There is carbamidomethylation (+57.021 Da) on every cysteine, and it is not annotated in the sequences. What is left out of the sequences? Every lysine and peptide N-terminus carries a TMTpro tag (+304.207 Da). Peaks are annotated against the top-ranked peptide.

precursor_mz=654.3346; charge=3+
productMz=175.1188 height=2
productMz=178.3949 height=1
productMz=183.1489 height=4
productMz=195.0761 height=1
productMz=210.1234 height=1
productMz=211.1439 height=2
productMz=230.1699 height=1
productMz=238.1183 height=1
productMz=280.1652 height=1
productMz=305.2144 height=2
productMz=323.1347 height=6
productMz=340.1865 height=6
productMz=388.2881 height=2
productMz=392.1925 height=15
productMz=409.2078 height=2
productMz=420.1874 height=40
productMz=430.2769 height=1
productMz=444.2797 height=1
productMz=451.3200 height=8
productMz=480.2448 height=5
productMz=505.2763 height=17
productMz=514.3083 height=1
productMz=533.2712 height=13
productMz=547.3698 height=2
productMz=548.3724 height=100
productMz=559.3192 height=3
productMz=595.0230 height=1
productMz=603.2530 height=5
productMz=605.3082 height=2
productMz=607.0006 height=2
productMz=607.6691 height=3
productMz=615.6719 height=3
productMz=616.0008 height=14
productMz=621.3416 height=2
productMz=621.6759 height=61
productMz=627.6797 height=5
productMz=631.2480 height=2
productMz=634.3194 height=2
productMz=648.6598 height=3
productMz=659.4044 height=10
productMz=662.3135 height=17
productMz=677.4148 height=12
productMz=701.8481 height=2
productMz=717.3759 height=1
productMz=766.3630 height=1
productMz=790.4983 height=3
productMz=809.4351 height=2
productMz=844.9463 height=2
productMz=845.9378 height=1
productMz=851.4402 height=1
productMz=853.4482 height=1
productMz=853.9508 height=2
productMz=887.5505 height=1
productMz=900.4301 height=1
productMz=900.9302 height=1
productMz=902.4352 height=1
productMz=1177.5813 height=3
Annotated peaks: y1 (175.1188), y4 (430.2769), y5 (559.3192), y5++ (280.1652), y11 (1177.5813), b9++ (701.8481), b10++ (766.3630), b10-H3PO4++ (717.3759), b12-H3PO4++ (809.4351), parent-H3PO4+++ (621.6759), parent-NH3+++ (648.6598), tag ion (305.2144)
Suggested sequence: RS[+79.9663]RPTSFADELAAR (moderate); RSRPTS[+79.9663]FADELAAR (very weak)

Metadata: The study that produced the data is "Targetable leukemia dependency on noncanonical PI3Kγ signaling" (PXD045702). Organism(s): Homo sapiens. Conditions of this sample: extract: phosphopeptide enrichment (Fe-NTA). Digestion protease: trypsin. Precursors were fragmented using HCD; instrument: Orbitrap Fusion Lumos.